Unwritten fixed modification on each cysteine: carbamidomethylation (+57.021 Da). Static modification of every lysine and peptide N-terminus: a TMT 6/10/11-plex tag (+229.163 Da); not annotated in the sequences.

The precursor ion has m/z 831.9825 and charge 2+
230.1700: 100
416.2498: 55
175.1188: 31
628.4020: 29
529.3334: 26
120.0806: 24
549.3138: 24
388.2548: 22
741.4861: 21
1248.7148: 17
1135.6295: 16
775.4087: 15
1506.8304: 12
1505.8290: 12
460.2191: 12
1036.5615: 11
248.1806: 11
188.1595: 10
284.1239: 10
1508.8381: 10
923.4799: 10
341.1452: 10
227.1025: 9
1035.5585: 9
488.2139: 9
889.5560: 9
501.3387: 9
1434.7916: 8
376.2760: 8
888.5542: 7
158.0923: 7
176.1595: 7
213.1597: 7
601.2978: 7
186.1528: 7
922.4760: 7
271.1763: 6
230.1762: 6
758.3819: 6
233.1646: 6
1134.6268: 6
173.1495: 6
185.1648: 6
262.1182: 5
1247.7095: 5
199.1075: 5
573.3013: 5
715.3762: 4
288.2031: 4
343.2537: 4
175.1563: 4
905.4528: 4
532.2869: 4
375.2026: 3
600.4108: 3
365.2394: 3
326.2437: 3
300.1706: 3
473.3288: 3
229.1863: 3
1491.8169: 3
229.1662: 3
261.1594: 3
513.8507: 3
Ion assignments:
230.1700  tag ion
416.2498  b1
175.1188  y1
628.4020  b3
529.3334  b2
120.0806  Imm-F
549.3138  y5
388.2548  a1
741.4861  b4
775.4087  y7
1036.5615  y9 isotope
284.1239  int PEG
341.1452  int PEGG
227.1025  int PE
1035.5585  y9
488.2139  int PEGGF
501.3387  a2
888.5542  b5
158.0923  y1-NH3
213.1597  int IV
601.2978  int PEGGFL
922.4760  y8
271.1763  y2-NH3
758.3819  y7-NH3
233.1646  int LF-CO
1134.6268  y10
185.1648  int IV-CO
262.1182  int GGF
1247.7095  y11
199.1075  int PE-CO
288.2031  y2
905.4528  y8-NH3
532.2869  y5-NH3
375.2026  int GGFL
600.4108  a3
326.2437  int IVL
261.1594  int LF
Ranked matches:
1. WIVLFPEGGFLR (almost certain)
Modified residues: only the fixed ones | Calculated monoisotopic mass: 1661.9496 Da | Precursor error: +0.5 ppm | Share of listed intensity explained: 72% | Backbone bonds with an ion: 8 of 11 | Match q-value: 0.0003 | Protein match: Lysophosphatidylglycerol acyltransferase 1 (Lpgat1, F1LTX8) | Observed mass: 1661.950 Da

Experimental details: The biological source of the sample is Rattus norvegicus. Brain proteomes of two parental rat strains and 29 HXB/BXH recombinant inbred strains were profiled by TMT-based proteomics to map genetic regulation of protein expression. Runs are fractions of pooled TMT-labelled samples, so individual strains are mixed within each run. Experimental condition: material: whole brain. Cleavage enzyme: trypsin. Mass spectrometer Orbitrap Fusion, fragmentation HCD.